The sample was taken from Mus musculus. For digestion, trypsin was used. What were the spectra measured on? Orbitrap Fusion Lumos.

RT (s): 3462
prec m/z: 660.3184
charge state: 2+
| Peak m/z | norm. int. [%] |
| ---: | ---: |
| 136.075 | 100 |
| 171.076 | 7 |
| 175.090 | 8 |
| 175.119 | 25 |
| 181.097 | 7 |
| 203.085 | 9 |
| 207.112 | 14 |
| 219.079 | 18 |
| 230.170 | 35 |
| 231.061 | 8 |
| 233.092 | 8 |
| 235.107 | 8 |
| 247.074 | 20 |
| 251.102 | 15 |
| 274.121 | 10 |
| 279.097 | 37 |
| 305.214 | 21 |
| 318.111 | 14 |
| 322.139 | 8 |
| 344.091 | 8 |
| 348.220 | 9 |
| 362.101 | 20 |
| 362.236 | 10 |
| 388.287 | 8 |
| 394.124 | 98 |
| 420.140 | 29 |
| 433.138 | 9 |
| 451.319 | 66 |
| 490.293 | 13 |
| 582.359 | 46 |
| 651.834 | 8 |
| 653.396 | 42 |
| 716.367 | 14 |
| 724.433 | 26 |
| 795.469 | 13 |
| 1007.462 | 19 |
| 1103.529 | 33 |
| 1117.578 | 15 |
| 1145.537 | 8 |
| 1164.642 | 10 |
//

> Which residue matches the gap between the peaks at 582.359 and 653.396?
The distance between the peaks is 71.037, which fits the residue mass of alanine (A), 71.037.

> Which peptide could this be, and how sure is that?
YDDMAAAMK[TMTpro]
Confidence in the match: confident
Other possibilities: n/a

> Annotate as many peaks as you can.
136.08 [Imm-Y], 175.09 [internal-MA-28], 203.09 [internal-MA], 219.08 [internal-DM-28], 231.06 [internal-DD], 247.07 [internal-DM], 251.10 [a2], 274.12 [internal-MAA], 279.10 [b2], 305.21 [tag ion], 318.11 [internal-DMA], 362.10 [internal-DDM], 394.12 [b3], 433.14 [internal-DDMA], 451.32 [y1], 582.36 [y2], 653.40 [y3], 724.43 [y4], 795.47 [y5]

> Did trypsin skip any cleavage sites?
None.

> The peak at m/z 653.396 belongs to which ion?
m/z 653.396, ion y3, the last 3 residues (AMK), charge 1+.